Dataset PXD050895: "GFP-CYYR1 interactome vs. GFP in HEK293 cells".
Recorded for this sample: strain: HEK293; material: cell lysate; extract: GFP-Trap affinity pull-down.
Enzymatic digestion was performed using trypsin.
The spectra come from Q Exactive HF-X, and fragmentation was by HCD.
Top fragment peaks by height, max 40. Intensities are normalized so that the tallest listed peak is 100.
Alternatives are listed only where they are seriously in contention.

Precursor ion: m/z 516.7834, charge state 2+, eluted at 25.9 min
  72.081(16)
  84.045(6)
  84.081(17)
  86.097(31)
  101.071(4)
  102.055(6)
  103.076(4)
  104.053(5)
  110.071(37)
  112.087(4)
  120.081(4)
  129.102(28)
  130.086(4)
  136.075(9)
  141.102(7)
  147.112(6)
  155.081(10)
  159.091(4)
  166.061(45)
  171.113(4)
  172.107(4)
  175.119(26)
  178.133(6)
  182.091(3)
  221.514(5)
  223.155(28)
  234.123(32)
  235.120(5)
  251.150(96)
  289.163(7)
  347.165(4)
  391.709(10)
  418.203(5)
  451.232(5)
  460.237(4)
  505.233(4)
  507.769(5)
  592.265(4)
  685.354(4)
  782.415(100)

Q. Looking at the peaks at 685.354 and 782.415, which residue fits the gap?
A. Between the peaks lies a gap of 97.061, matching proline (P), for which the residue mass is 97.053.

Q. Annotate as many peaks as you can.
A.
y1 +R 175.12
y2 +N 289.16
y3 +E 418.20
y6 +GLP 685.35
y7 +P 782.42
y7++ 391.71
y8++ +H 460.24
b2 +LH 251.15
y8-H2O++ 451.23
a2 223.16
internal PG 155.08
internal GL 171.11
internal HP 235.12
E-H2O immonium 84.05
L/I immonium 86.10
E immonium 102.06
H immonium 110.07
R-NH3 immonium 112.09

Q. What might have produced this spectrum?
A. LHPGLPENR
Posterior probability: 98%

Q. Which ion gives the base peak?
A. The identity of the m/z 782.415 peak is y7: the last 7 residues (PGLPENR), charge 1+.

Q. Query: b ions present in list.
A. b2.